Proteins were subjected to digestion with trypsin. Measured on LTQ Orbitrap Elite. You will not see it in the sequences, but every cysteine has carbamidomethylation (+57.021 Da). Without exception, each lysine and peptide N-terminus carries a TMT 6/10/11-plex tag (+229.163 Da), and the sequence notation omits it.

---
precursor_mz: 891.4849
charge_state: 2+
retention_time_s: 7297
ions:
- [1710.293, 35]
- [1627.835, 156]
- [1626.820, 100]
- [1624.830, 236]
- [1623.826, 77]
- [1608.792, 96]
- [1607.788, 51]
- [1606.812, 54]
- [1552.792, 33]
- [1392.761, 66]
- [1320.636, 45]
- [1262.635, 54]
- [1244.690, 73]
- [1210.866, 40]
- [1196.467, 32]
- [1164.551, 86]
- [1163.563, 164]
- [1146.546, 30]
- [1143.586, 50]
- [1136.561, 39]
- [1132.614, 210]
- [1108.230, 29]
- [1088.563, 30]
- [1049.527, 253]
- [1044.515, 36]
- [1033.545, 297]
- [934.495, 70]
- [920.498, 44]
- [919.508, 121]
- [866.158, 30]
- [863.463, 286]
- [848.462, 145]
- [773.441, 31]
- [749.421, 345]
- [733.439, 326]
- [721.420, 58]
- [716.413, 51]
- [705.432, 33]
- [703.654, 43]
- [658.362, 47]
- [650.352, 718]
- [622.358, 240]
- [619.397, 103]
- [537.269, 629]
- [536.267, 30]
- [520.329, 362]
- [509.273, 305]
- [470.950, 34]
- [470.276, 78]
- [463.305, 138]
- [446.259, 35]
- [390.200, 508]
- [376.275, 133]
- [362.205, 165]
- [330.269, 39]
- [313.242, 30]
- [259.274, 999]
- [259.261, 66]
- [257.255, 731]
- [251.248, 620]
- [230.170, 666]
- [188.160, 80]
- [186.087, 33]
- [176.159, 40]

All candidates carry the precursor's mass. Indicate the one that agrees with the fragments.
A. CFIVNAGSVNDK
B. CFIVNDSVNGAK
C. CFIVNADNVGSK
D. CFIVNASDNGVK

The answer is C. Matched fragment ions of the b and y series: 12 for A, 10 for B, 19 for C and 13 for D.

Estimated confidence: high, 99%
Marked peaks: 376.28 y1, 463.31 y2, 520.33 y3, 619.40 y4, 733.44 y5, 848.46 y6, 919.51 y7, 1033.55 y8, 1132.61 y9, 1392.76 y11, 390.20 b1, 537.27 b2, 650.35 b3, 749.42 b4, 863.46 b5, 934.50 b6, 1049.53 b7, 1163.56 b8, 1262.64 b9, 716.41 y5-NH3, 1146.55 b8-NH3, 362.21 a1, 509.27 a2, 622.36 a3, 186.09 internal NA, 230.17 whole tag